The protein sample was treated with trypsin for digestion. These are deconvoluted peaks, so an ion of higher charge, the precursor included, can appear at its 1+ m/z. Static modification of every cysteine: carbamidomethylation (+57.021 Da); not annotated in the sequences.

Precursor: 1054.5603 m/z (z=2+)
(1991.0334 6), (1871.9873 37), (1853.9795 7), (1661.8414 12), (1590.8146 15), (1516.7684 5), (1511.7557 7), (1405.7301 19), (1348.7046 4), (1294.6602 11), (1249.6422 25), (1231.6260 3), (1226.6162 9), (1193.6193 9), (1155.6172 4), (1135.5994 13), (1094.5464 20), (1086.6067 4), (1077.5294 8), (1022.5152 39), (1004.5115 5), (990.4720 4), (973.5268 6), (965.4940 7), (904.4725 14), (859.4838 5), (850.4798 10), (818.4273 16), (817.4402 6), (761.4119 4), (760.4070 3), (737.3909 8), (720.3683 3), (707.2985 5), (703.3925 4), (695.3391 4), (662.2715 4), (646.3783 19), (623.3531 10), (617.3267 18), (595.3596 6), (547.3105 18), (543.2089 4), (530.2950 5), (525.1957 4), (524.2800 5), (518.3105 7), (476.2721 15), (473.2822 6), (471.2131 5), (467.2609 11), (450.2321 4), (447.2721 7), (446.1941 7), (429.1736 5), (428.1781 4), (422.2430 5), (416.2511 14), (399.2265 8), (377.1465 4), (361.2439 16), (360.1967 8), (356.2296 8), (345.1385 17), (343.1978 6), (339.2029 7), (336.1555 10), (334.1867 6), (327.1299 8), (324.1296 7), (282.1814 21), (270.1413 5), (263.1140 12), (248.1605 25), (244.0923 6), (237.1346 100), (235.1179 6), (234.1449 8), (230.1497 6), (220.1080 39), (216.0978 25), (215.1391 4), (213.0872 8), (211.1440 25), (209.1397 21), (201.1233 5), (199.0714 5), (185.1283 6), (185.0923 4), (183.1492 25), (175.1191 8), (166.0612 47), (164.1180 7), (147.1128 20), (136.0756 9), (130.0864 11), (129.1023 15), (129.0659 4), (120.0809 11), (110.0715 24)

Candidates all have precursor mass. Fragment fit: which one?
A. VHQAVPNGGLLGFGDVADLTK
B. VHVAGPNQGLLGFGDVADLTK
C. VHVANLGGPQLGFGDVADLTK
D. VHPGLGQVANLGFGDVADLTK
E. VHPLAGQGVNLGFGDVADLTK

(E)

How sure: almost certain
Matched peaks:
147.1128	y1
248.1605	y2
361.2439	y3
476.2721	y4
547.3105	y5
646.3783	y6
761.4119	y7
818.4273	y8
965.4940	y9
1022.5152	y10
1135.5994	y11
1249.6422	y12
1348.7046	y13
1405.7301	y14
1590.8146	y16
1661.8414	y17
1871.9873	y19
237.1346	b2
334.1867	b3
447.2721	b4
518.3105	b5
703.3925	b7
760.4070	b8
859.4838	b9
973.5268	b10
1086.6067	b11
129.1023	y1-H2O
130.0864	y1-NH3
230.1497	y2-H2O
1004.5115	y10-H2O
1231.6260	y12-H2O
1516.7684	y15-NH3
1853.9795	y19-H2O
1991.0334	y20-H2O
209.1397	a2
129.0659	internal AG
183.1492	internal PL-CO
185.1283	internal LA
211.1440	internal PL
215.1391	internal LT
235.1179	internal HP
282.1814	internal PLA
339.2029	internal PLAG
377.1465	internal GFGD
399.2265	internal VADL
467.2609	internal PLAGQ
524.2800	internal PLAGQG
110.0715	immonium H
120.0809	immonium F